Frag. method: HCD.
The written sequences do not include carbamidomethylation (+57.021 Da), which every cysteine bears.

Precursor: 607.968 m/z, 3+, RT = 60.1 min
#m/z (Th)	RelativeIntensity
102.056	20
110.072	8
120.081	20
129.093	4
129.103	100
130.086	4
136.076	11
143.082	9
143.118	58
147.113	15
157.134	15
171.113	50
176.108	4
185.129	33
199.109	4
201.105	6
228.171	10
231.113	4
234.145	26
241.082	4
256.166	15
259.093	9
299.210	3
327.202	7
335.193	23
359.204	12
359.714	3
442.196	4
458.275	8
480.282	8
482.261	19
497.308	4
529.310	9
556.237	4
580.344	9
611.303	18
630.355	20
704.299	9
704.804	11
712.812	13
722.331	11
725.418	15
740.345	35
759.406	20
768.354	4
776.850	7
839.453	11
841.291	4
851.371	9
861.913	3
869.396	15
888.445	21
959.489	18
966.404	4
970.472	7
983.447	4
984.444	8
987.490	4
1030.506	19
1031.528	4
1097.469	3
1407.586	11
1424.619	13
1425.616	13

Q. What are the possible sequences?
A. VAVKPTENNEEEFTSK (99%)

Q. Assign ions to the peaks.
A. y1-H2O at 129.103, a2 at 143.118, b2 at 171.113, y6 at 740.345, y2 at 234.145, y3 at 335.193, imm(F) at 120.081, imm(E) at 102.056, y4 at 482.261, y5 at 611.303, y7 at 869.396, y1 at 147.113, b7 at 725.418, y12 13C at 1425.616, y12 at 1424.619, y12(2+) at 712.812, y12-NH3 at 1407.586, y12-NH3(2+) 13C at 704.804, y6-H2O at 722.331, internal VK at 228.171, y7-H2O at 851.371, internal EE at 259.093, y12-NH3(2+) at 704.299, internal KPT at 327.202, y1-NH3 at 130.086, internal PT at 199.109, internal EE-H2O at 241.082, y13-NH3(2+) at 768.354, internal PTEN at 442.196, y8-NH3 at 966.404, internal PTENN at 556.237, y15(2+) at 861.913, internal AVK at 299.210, y9 at 1097.469